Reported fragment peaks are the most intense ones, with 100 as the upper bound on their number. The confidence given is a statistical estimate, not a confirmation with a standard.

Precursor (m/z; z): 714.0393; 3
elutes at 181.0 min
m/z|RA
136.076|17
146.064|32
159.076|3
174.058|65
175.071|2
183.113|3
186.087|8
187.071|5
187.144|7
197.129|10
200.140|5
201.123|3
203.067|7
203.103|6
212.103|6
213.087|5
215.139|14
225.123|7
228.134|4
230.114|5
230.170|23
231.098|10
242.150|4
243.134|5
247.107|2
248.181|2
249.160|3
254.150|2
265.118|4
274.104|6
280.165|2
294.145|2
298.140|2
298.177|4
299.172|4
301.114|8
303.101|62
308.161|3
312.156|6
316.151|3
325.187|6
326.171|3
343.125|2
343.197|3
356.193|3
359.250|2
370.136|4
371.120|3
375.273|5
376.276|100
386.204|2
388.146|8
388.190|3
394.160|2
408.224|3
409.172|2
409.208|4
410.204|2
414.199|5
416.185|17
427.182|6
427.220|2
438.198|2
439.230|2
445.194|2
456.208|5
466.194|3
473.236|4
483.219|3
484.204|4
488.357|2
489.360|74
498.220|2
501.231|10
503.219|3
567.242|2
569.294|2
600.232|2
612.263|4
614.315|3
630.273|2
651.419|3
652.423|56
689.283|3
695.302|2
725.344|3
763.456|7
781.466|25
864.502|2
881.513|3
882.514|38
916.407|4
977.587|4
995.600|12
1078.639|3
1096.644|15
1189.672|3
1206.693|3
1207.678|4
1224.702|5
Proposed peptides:
1. [+42.0106]-MELSDANLQTLTEYLK[+229.1629]: 0.99
Matched intensity: 85%
Cleavages seen: 13 of 15
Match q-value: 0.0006
Protein: Exportin-2 (CSE1L, P55060)
Residues: 1-16
Organism: Homo sapiens
Neutral mass: 2139.096 Da
Residues whose order the peaks leave open: D5-A6, N7-L8
Labelled peaks: 376.276 [y1]; 489.360 [y2]; 652.423 [y3]; 781.466 [y4]; 882.514 [y5]; 995.600 [y6]; 1096.644 [y7]; 1224.702 [y8]; 174.058 [b1]; 303.101 [b2]; 416.185 [b3]; 503.219 [b4]; 689.283 [b6]; 916.407 [b8]; 359.250 [y1-NH3]; 763.456 [y4-H2O]; 864.502 [y5-H2O]; 977.587 [y6-H2O]; 1078.639 [y7-H2O]; 1206.693 [y8-H2O]; 1207.678 [y8-NH3]; 600.232 [b5-H2O]; 146.064 [a1]; 388.190 [a3]; 159.076 [int(DA-CO)]; 175.071 [int(SD-CO)]; 183.113 [int(LS-H2O)]; 186.087 [int(AN)]; 187.071 [int(DA)]; 187.144 [int(TL-CO)]; 197.129 [int(TL-H2O)]; 200.140 [int(NL-CO)]; 201.123 [int(LS)]; 203.067 [int(SD)]; 203.103 [int(TE-CO)]; 212.103 [int(QT-H2O)]; 213.087 [int(TE-H2O)]; 215.139 [int(TL)]; 225.123 [int(EL-H2O)]; 228.134 [int(NL)]; 230.114 [int(QT)]; 231.098 [int(TE)]; 242.150 [int(LQ)]; 243.134 [int(EL)]; 274.104 [int(SDA)]; 298.140 [int(LSD-H2O)]; 299.172 [int(ANL)]; 301.114 [int(DAN)]; 316.151 [int(LSD)]; 325.187 [int(LQT-H2O)]; 343.197 [int(LQT)]; 356.193 [int(NLQ)]; 388.146 [int(SDAN)]; 394.160 [int(TEY)]; 414.199 [int(DANL)]; 445.194 [int(ELSD)]; 136.076 [imm(Y)]; 230.170 [cleaved tag]

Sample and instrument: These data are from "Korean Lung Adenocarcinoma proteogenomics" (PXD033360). The sample was prepared from Homo sapiens. Sample conditions: material: lung tissue; clinical group: never-smoker lung adenocarcinoma without EGFR or ALK alteration; extract: tryptic peptides, high-pH reversed-phase fraction, global proteome; fraction: 11. Cleaved with trypsin. The instrument was Q Exactive, and the fragmentation method was HCD.